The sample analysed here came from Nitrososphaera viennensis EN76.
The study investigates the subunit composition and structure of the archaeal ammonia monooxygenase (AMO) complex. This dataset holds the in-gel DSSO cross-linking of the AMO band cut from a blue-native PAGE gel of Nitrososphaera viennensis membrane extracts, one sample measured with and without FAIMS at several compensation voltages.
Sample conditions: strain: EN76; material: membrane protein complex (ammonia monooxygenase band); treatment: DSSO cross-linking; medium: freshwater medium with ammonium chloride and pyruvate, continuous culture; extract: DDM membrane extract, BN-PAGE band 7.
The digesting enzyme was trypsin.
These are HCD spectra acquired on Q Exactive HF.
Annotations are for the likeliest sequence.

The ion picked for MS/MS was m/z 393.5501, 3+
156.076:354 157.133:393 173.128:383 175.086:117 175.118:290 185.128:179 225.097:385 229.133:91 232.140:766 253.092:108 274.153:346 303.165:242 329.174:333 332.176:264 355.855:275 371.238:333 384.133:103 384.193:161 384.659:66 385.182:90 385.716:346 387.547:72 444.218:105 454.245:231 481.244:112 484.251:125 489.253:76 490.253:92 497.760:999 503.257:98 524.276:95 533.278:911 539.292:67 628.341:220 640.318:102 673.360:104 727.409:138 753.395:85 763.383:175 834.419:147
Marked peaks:
- y1, 175.118
- y2, 232.140
- y4, 444.218
- y6++, 329.174
- y7++, 385.716
- y8++, 454.245
- y8+++, 303.165
- y9++, 497.760
- y9+++, 332.176
- y10++, 533.278
- y10+++, 355.855
- b2, 185.128
- y6-NH3, 640.318
- y7-NH3, 753.395
- y9-NH3++, 489.253
- y10-H2O++, 524.276
- a2, 157.133
- parent-H2O+++, 387.547
- SH internal, 225.097
Possible peptides:
1. LASHLGRPDGR - 99%
PTMs: none; Molecular formula: C49H83N19O15; Theoretical neutral mass: 1177.6316 Da; Bond coverage: 8 of 10; Protein's organism: Nitrososphaera viennensis